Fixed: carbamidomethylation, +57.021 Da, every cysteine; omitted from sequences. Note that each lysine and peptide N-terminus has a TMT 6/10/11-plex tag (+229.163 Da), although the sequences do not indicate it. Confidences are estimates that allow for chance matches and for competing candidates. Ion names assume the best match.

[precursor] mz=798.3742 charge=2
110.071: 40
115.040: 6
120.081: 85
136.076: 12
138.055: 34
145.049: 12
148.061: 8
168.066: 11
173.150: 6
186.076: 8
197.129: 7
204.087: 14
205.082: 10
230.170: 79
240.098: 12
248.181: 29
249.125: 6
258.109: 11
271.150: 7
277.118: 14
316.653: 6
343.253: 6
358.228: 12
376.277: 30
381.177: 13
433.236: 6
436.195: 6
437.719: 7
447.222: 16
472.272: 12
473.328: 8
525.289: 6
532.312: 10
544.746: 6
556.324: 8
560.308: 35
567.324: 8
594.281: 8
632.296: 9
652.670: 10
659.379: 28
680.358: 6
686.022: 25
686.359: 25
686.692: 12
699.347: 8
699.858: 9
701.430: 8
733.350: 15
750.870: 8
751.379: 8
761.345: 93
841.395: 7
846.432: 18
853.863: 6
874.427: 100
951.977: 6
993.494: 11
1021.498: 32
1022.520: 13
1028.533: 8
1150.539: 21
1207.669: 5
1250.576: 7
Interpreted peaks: 120.081 immonium F, 148.061 y(1), 205.082 y(2), 230.170 cleaved tag, 358.228 b(1), 472.272 b(2), 632.296 b(3), 733.350 a(4), 761.345 b(4), 846.432 a(5), 874.427 b(5), 1021.498 b(6), 1150.539 b(7)
Assignment: QNCELFEQLGE - fairly confident
PTMs: only the fixed ones | Molecular formula: C65[13C]4H107N16[15N]O24S | Theoretical neutral mass: 1594.7500 Da | Mass error: -10.1 ppm | Bond coverage: 9 of 10 | Protein: Albumin (ALB, P02768) | Specificity: one end was not made by the enzyme | Order not fixed by the main ion series: Q8-L9

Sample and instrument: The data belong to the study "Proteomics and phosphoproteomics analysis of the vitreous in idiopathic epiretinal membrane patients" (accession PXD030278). Organism: Homo sapiens. Peptides were generated by digestion with trypsin. Setup: Orbitrap Exploris 480, HCD.